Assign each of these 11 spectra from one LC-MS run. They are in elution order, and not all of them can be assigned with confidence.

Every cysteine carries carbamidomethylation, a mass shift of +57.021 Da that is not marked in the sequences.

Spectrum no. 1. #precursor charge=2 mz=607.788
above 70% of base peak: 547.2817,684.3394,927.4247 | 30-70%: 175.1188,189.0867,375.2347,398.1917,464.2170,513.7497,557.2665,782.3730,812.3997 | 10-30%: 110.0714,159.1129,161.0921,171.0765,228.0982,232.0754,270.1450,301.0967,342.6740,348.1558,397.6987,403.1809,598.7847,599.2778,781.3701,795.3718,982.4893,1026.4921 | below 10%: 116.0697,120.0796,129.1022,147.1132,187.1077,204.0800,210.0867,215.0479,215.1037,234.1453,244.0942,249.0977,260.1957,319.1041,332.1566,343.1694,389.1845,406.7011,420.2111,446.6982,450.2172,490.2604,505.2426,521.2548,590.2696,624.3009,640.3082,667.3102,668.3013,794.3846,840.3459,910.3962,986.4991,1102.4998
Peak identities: 175.1188 is y1 | 375.2347 is y3 | 490.2604 is y4 | 547.2817 is y5 | 684.3394 is y6 | 342.6740 is y6^2+ | 812.3997 is y7 | 406.7011 is y7^2+ | 927.4247 is y8 | 464.2170 is y8^2+ | 1026.4921 is y9 | 513.7497 is y9^2+ | 557.2665 is y10^2+ | 189.0867 is b2 | 403.1809 is b4 | 668.3013 is b6 | 840.3459 is b8 | 667.3102 is y6-17 | 794.3846 is y7-18 | 795.3718 is y7-17 | 397.6987 is y7-18^2+ | 398.1917 is y7-17^2+ | 910.3962 is y8-17 | 505.2426 is y9-17^2+ | 171.0765 is b2-18 | 270.1450 is b3-18 | 161.0921 is a2 | 598.7847 is precursor-18^2+ | 599.2778 is precursor-17^2+ | 159.1129 is internal SV-28 | 187.1077 is internal SV | 215.1037 is internal VD | 244.0942 is internal DQ | 110.0714 is immonium H
Peptide candidates:
* TSVDQHGDSLR - 99%
Peptide ends: one end was not made by the enzyme
Residues whose order the peaks leave open: S9-L10

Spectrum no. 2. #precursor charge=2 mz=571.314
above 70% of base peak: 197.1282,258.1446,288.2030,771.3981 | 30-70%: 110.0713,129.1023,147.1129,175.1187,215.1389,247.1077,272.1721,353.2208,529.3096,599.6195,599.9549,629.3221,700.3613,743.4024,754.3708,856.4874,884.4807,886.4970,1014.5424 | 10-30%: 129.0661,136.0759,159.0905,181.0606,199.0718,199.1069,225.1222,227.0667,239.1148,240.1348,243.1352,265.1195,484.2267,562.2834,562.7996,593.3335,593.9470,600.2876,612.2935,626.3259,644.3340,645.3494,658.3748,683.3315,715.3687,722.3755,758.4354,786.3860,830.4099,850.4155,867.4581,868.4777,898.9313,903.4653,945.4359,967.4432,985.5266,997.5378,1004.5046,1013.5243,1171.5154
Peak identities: 147.1129 is y1 | 258.1446 is y2 | 985.5266 is y9 | 629.3221 is b5 | 700.3613 is b6 | 771.3981 is b7 | 884.4807 is b8 | 129.1023 is y1-18 | 240.1348 is y2-18 | 353.2208 is y3-18 | 612.2935 is b5-17 | 683.3315 is b6-17 | 754.3708 is b7-17 | 867.4581 is b8-17 | 743.4024 is a7 | 856.4874 is a8 | 562.7996 is precursor-17^2+
Peptide candidates:
* RTELEAALQ[Ammonia-loss]K - 55%

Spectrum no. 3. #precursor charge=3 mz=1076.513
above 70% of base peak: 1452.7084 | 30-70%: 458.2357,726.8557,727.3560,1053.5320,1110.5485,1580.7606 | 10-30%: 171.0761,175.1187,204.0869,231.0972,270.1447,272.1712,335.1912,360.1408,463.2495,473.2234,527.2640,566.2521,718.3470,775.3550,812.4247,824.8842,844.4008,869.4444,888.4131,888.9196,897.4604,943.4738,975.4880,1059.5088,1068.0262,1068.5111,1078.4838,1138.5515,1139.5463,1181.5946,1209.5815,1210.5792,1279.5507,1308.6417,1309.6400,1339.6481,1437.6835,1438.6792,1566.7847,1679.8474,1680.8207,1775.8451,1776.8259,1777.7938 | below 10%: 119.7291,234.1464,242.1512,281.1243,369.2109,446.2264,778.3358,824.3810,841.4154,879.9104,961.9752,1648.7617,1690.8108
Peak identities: 175.1187 is y1 | 458.2357 is y4 | 812.4247 is y8 | 869.4444 is y9 | 1053.5320 is y11 | 527.2640 is y11^2+ | 1110.5485 is y12 | 1181.5946 is y13 | 1339.6481 is y15 | 1452.7084 is y16 | 726.8557 is y16^2+ | 1580.7606 is y18 | 1679.8474 is y19 | 1068.0262 is y24^2+ | 566.2521 is b7 | 1279.5507 is b14 | 824.3810 is b18^2+ | 888.4131 is b20^2+ | 718.3470 is y16-17^2+ | 281.1243 is b4-18 | 879.9104 is b20-17^2+ | 171.0761 is internal P[Oxidation]G | 270.1447 is internal P[Oxidation]GV | 369.2109 is internal P[Oxidation]GVV | 727.3560 is y16^2+ iso1 | 824.8842 is b18^2+ iso1 | 888.9196 is b20^2+ iso1
Peptide candidates:
* GPSGPP[Oxidation]GP[Oxidation]DGNKGEP[Oxidation]GVVGAP[Oxidation]GTAGPSGPSGLPGER - 30%

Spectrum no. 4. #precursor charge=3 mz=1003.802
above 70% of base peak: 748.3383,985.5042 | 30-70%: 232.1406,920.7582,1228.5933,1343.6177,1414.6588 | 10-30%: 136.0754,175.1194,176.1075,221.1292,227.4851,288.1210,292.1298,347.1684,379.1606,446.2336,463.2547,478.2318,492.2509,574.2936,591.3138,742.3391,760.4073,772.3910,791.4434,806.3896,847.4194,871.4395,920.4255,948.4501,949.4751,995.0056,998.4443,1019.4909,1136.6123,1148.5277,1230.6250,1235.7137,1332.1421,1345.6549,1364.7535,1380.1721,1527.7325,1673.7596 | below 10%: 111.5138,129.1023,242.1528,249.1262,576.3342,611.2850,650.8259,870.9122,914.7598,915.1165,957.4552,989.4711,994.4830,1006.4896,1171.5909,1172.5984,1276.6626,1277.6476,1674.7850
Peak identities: 175.1194 is y1 | 232.1406 is y2 | 748.3383 is y7 | 847.4194 is y8 | 948.4501 is y9 | 1019.4909 is y10 | 1148.5277 is y11 | 920.4255 is y24^3+ | 249.1262 is b2 | 221.1292 is a2 | 920.7582 is y24^3+ iso1
Peptide candidates:
* FTPPPRPQQCMEFDKEATVPCSATGR with an M+2 precursor - 85%
Residues whose order the peaks leave open: F1-T2, P3-K15, P20-T24

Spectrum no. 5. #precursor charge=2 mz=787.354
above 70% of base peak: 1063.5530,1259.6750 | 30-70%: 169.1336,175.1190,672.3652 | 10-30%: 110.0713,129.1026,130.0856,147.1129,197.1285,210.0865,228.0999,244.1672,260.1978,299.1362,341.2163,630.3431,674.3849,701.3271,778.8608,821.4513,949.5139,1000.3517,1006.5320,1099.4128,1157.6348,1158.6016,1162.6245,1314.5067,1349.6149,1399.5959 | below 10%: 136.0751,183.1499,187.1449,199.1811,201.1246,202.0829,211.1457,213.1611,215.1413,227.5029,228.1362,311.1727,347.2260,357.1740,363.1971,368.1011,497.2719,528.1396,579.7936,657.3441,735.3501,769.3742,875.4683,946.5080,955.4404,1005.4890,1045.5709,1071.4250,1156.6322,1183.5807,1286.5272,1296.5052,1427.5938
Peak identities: 147.1129 is y1 | 260.1978 is y2 | 347.2260 is y3 | 1183.5807 is y10 | 701.3271 is y12^2+ | 528.1396 is b5 | 1000.3517 is b9 | 1099.4128 is b10 | 1314.5067 is b12 | 1427.5938 is b13 | 129.1026 is y1-18 | 130.0856 is y1-17 | 1296.5052 is b12-18 | 1071.4250 is a10 | 1399.5959 is a13
Peptide candidates:
* GDSMDQCALVQSIK with a sodium ion in place of a proton (+21.982 Da) (unlocalised) - 90%

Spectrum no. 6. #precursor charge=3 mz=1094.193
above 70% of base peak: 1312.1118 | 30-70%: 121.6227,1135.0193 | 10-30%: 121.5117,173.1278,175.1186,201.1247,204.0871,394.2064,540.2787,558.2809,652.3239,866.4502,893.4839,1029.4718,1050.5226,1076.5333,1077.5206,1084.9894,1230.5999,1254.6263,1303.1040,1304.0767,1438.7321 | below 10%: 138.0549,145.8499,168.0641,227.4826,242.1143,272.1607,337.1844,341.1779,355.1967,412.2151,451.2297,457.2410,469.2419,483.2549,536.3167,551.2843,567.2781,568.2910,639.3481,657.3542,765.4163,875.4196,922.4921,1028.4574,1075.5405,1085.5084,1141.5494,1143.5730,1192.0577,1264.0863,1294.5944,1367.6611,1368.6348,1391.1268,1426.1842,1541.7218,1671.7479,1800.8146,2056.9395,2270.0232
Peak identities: 175.1186 is y1 | 551.2843 is y5 | 652.3239 is y6 | 765.4163 is y7 | 866.4502 is y8 | 1143.5730 is y10 | 1230.5999 is y11 | 1541.7218 is y14 | 2056.9395 is y19 | 1135.0193 is y21^2+ | 1312.1118 is y25^2+ | 201.1247 is b2 | 272.1607 is b3 | 558.2809 is b7 | 657.3542 is b8 | 1367.6611 is b16 | 1303.1040 is y25-18^2+ | 341.1779 is b4-18 | 412.2151 is b5-18 | 483.2549 is b6-18 | 540.2787 is b7-18 | 639.3481 is b8-18 | 173.1278 is a2 | 242.1143 is internal PGS | 355.1967 is internal PGSL | 567.2781 is internal PGSLPD
Peptide candidates:
* TVASAAGVPGSLPDSGLEESSHSNYTITTSSTR with an M+1 precursor - 90%
Residues whose order the peaks leave open: T1-V2, S4-G7, P9-L12, P13-D14, S15-G16, L17-E19, S20-H22, N24-Y25, T29-T32

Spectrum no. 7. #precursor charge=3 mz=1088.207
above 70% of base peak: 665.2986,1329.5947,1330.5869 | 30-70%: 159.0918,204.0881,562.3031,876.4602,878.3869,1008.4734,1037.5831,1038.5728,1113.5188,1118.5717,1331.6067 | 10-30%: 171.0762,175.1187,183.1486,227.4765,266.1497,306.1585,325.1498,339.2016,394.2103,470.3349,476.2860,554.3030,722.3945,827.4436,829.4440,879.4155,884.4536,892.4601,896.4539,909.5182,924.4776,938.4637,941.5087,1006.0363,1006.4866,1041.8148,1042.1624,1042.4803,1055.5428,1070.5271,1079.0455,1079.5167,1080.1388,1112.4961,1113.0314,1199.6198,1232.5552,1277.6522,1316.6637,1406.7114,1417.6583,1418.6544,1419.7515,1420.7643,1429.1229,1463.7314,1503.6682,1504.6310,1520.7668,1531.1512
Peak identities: 175.1187 is y1 | 306.1585 is y2 | 878.3869 is y7 | 1232.5552 is y10 | 1329.5947 is y11 | 665.2986 is y11^2+ | 1503.6682 is y13 | 394.2103 is b5 | 562.3031 is b7 | 827.4436 is b10 | 924.4776 is b11 | 1037.5831 is b12 | 1419.7515 is b16 | 266.1497 is internal PPA | 339.2016 is internal PLQ | 476.2860 is internal PPAPI | 1330.5869 is y11 iso1 | 1420.7643 is b16 iso1
Peptide candidates:
* AGPPAPAPPAPIPPSTPLQSSPPEQPQSMEMR with an M+2 precursor - 75%
* AGPPAPAPPAPIPPSTPLQ[Deamidated]SSPPEQPQSMEMR with an M+1 precursor - 15%

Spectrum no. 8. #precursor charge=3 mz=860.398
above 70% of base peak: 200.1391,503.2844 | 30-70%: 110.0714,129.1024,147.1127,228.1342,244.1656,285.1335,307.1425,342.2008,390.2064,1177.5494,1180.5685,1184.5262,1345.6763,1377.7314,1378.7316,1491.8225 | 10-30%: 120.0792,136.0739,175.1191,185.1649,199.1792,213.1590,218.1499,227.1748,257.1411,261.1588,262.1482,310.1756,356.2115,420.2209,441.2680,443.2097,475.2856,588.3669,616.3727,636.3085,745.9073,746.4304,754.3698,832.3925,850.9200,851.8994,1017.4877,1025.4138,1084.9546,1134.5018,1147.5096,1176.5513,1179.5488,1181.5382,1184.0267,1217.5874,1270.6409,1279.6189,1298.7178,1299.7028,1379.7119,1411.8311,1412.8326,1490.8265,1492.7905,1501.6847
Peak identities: 147.1127 is y1 | 310.1756 is y2 | 754.3698 is y6 | 285.1335 is b2 | 1025.4138 is b9 | 1134.5018 is b20^2+ | 129.1024 is y1-18 | 257.1411 is a2 | 110.0714 is immonium H | 120.0792 is immonium F | 136.0739 is immonium Y
Peptide candidates:
* HFGCSSYSVANNEKEIMAEIYK with an M+2 precursor - 55%

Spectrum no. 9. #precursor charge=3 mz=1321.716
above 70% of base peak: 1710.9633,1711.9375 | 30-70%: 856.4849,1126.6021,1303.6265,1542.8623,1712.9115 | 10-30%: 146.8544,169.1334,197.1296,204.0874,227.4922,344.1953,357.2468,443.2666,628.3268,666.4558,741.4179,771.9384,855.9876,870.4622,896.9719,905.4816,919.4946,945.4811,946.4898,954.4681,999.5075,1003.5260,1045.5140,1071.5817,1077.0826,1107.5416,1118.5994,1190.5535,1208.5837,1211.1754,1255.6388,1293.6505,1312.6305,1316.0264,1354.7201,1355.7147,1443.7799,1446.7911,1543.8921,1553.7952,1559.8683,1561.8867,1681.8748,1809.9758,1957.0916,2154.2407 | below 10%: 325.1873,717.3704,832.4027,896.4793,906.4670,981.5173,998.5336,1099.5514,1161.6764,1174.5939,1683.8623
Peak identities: 357.2468 is y3 | 666.4558 is y6 | 1161.6764 is y10 | 1542.8623 is y14 | 771.9384 is y14^2+ | 1710.9633 is y16 | 855.9876 is y16^2+ | 1957.0916 is y18 | 628.3268 is b5 | 741.4179 is b6 | 870.4622 is b7 | 998.5336 is b8 | 1255.6388 is b10 | 1312.6305 is b11 | 1553.7952 is b13 | 1681.8748 is b14 | 905.4816 is b15^2+ | 1003.5260 is b17^2+ | 1077.0826 is b18^2+ | 1126.6021 is b19^2+ | 896.4793 is b15-18^2+ | 896.9719 is b15-17^2+ | 945.4811 is b16-17^2+ | 325.1873 is internal QPV | 443.2666 is internal PVFV | 856.4849 is y16^2+ iso1
Peptide candidates:
* KEEQLLEQQEGQLKQPVFVPAPGQVQETHPVLPLK with an M+1 precursor - 90%
Residues whose order the peaks leave open: K1-L5, Q9-E10, Q12-L13, P16-V17, P20-A21, P22-V25, Q26-H29, P30-L32, P33-K35

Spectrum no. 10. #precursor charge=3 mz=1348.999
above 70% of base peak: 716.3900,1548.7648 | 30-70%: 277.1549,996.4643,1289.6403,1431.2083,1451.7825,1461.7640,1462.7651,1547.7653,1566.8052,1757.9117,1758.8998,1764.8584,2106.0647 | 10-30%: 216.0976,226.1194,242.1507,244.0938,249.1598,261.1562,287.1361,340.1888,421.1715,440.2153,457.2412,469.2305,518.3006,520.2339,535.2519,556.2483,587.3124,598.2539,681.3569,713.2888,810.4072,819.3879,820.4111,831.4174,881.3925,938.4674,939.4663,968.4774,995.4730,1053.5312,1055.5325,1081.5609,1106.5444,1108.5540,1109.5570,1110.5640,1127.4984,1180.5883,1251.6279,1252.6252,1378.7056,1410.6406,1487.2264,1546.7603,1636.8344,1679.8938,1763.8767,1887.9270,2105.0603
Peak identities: 261.1562 is y2 | 716.3900 is y7 | 831.4174 is y8 | 968.4774 is y9 | 1081.5609 is y10 | 1451.7825 is y14 | 1566.8052 is y15 | 1679.8938 is y16 | 1289.6403 is y24^2+ | 1431.2083 is y26^2+ | 457.2412 is b5 | 1055.5325 is b10 | 1763.8767 is b16 | 1487.2264 is y27-17^2+ | 440.2153 is b5-17 | 681.3569 is b7-18 | 810.4072 is b8-18 | 1546.7603 is b14-18 | 287.1361 is internal SQA | 340.1888 is internal LEP | 713.2888 is internal PQAWDD
Peptide candidates:
* GISQAIEENLEPWPQAWDDSVLN[Deamidated]GSLLLHDPSASINK - 90%
Residues whose order the peaks leave open: G1-A5, I6-L10, P12-W13, P14-A16, W17-V21, G24-L27, P31-I35, N36-K37

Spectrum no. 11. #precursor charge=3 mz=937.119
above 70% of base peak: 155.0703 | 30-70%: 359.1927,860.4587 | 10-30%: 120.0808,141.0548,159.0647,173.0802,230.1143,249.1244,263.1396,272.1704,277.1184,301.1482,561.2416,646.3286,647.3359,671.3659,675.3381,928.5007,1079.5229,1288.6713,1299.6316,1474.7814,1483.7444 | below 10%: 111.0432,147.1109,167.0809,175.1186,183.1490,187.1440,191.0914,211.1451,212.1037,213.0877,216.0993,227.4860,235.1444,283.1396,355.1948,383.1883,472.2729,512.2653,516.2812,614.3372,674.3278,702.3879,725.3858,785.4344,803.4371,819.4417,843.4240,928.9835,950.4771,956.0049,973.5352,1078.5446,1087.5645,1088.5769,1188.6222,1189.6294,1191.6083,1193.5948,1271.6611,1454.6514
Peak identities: 175.1186 is y1 | 516.2812 is y4 | 702.3879 is y6 | 803.4371 is y7 | 860.4587 is y8 | 973.5352 is y9 | 1087.5645 is y10 | 1188.6222 is y11 | 785.4344 is y7-18 | 843.4240 is y8-17 | 1193.5948 is y21-18^2+ | 120.0808 is immonium F | 1088.5769 is y10 iso1 | 1189.6294 is y11 iso1
Peptide candidates:
* MGSENLNDQLEEFLTNIGTSVQNVR with an M+1 precursor - 60%
* MGSENLN[Deamidated]DQLEEFLTNIGTSVQNVR - 10%
* MGSEN[Deamidated]LNDQLEEFLTNIGTSVQNVR - 10%
* MGSENLNDQLEEFLTN[Deamidated]IGTSVQNVR - 5%

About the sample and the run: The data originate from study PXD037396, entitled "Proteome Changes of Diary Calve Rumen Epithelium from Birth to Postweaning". In terms of species, the sample is from Bos taurus. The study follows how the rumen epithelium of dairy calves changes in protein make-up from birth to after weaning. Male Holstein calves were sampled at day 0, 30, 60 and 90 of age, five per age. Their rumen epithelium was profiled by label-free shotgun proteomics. Experimental condition: strain: Holstein; material: rumen epithelium. Proteins were digested with trypsin. For these measurements the instrument was Q Exactive HF and fragmentation was done by HCD.